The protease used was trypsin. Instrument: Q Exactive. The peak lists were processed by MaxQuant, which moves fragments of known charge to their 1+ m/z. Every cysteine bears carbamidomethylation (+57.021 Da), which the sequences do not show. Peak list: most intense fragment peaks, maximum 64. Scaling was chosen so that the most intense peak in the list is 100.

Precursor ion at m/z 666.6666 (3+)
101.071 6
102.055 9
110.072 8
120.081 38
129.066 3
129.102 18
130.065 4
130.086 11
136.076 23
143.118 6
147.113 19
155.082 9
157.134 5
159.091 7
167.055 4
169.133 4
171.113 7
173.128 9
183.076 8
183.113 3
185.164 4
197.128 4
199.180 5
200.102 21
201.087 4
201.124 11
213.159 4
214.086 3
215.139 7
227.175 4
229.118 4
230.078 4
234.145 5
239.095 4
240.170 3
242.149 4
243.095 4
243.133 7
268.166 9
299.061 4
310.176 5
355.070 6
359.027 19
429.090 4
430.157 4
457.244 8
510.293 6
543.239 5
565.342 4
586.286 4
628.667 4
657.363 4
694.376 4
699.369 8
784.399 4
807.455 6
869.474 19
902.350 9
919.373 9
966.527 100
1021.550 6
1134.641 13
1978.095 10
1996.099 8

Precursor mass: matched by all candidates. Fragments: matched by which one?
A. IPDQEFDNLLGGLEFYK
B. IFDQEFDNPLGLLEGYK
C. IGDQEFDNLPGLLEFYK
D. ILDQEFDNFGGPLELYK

Choose C, IGDQEFDNLPGLLEFYK.

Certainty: very strong
Assignments: {"966.527": "y8", "120.081": "F immonium", "136.076": "Y immonium", "147.113": "y1", "869.474": "y7", "129.102": "y1-H2O", "130.086": "y1-NH3", "102.055": "E immonium", "155.082": "int(PG)", "919.373": "b8", "268.166": "int(LPG)", "902.350": "b8-NH3", "699.369": "y5", "457.244": "y3", "171.113": "b2", "243.133": "int(LE)", "215.139": "int(LE-CO)", "101.071": "Q immonium", "510.293": "int(PGLLE)", "143.118": "a2", "543.239": "b5", "199.180": "int(LL-CO)", "310.176": "y2", "227.175": "int(LL)", "657.363": "int(PGLLEF)", "230.078": "int(DN)", "586.286": "y4", "430.157": "int(GDQE)"}